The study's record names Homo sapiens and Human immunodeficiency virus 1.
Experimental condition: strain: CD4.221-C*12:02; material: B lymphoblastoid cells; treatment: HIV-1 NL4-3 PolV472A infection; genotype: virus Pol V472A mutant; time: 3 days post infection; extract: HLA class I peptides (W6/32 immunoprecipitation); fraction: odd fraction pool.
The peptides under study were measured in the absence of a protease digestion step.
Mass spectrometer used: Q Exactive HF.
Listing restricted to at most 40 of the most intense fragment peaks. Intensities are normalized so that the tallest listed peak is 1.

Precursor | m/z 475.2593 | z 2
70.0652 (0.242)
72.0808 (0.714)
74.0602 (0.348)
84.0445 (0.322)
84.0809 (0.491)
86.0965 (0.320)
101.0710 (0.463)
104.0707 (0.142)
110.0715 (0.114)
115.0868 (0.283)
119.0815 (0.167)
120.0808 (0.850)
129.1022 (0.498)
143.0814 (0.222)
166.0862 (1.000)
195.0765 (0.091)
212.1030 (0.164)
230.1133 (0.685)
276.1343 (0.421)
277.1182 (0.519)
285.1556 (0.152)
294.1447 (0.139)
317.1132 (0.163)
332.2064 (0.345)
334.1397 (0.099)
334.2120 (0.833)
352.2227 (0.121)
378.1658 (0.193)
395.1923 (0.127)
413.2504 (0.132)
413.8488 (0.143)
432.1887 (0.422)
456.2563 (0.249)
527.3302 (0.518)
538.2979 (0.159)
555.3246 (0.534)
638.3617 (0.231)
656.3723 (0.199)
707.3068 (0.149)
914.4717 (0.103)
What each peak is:
ion	m/z
y1+	166.0862
y2+	294.1447
y3+	395.1923
b2+	143.0814
b5+	456.2563
b6+	555.3246
b7+	656.3723
y2-H2O+	276.1343
y2-NH3+	277.1182
y3-NH3+	378.1658
b6-NH3+	538.2979
b7-H2O+	638.3617
a2+	115.0868
a6+	527.3302
TQ-H2O internal	212.1030
TQ internal	230.1133
NAV internal	285.1556
KNAV internal	413.2504
Imm-V	72.0808
Imm-T	74.0602
Imm-Q-NH3	84.0445
Imm-K-NH3	84.0809
Imm-Q	101.0710
Imm-F	120.0808
Best candidate: AAKNAVTQF - 99%
PTMs: none
Chemical formula: C42H68N12O13
Monoisotopic mass: 948.5029 Da
Precursor error: +1.2 ppm
Intensity explained: 70%
Backbone bonds with an ion: 5 of 8
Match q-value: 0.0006
Observed mass: 948.504 Da
Residues the ladder does not order: K3-A5